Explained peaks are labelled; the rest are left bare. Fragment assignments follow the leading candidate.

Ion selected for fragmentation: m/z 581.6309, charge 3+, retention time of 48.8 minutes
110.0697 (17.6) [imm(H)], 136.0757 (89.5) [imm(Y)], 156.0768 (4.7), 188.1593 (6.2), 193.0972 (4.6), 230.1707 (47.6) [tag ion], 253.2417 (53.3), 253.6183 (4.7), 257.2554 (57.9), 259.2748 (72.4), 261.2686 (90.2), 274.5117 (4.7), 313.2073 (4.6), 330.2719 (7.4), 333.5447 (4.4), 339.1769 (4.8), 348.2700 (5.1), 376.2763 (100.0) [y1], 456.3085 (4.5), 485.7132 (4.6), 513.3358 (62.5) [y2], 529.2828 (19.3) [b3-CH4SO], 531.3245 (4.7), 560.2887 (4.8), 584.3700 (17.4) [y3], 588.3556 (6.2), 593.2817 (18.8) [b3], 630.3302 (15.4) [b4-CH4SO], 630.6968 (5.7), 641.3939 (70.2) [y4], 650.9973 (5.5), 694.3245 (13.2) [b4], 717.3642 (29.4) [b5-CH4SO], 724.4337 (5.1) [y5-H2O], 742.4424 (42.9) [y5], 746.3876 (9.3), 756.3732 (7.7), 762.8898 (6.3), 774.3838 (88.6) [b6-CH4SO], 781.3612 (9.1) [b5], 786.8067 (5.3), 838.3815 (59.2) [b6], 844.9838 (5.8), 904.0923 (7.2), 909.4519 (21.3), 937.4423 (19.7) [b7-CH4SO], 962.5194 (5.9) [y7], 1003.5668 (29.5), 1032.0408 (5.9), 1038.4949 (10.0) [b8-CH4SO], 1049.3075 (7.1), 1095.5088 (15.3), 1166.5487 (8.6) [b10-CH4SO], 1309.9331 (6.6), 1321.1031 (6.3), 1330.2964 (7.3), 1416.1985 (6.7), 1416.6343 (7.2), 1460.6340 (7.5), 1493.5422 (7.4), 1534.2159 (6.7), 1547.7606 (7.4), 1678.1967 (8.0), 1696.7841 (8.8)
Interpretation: (tmt)-M(ox)TDTSGYTGAHK(tmt) (confidence 99%)
Modified residues: a TMT 6/10/11-plex tag on the N-terminus, oxidation on M1 and a TMT 6/10/11-plex tag on K12
Chemical formula: C68[13C]8H121N17[15N]2O25S
Calculated mass: 1741.8711 Da
From protein: Tubulin polymerization-promoting protein family member 3 (MGAL_10B070910, A0A8B6EIH5)
Protein positions: 131-142
Measured neutral mass: 1741.871 Da
Order taken from the database: M1-D3

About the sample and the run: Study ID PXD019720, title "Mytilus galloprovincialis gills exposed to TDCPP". The specimen is from Mytilus galloprovincialis. Sample details: run type: fraction series; material: gills; mixed conditions: control, solvent control (acetone) and TDCPP 10 µg/L at 7 and 28 days; extract: high pH reversed-phase peptide fraction; fraction: fraction 6. The enzyme used for digestion was trypsin. Measurements were performed with LTQ Orbitrap Elite as the instrument.